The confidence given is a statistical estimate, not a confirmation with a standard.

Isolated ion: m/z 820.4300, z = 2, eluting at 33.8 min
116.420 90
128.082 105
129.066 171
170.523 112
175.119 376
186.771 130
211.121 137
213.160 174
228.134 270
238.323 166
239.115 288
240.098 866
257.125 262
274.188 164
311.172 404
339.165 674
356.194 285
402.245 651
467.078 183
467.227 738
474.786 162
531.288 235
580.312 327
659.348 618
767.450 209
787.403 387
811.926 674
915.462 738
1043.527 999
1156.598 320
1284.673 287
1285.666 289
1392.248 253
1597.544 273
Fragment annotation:
y1 +R 175.12
y2 +V 274.19
y3 +Q 402.25
y4 +E 531.29
y5 +Q 659.35
y6 +Q 787.40
y7 +Q 915.46
y8 +Q 1043.53
y9 +L 1156.60
y10 +Q 1284.67
b2 +QQ 257.13
b3 +V 356.19
b2-H2O 239.12
b2-NH3 240.10
b3-NH3 339.17
b4-NH3 467.23
b5-NH3 580.31
precursor-NH3 2+ 811.93
int. QV 228.13
y10 M+1 1285.67
Call: QQVQLQQQQEQVR (99%)
PTMs: none
Chemical formula: C67H114N24O24
Monoisotopic mass: 1638.8438 Da
Precursor error: +1.0 ppm
Protein: Transcription factor AP-4 (TFAP4, Q01664)
Protein positions: 193-205
Protein's organism: Homo sapiens

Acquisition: Sample origin: Homo sapiens. Fragmentation = HCD.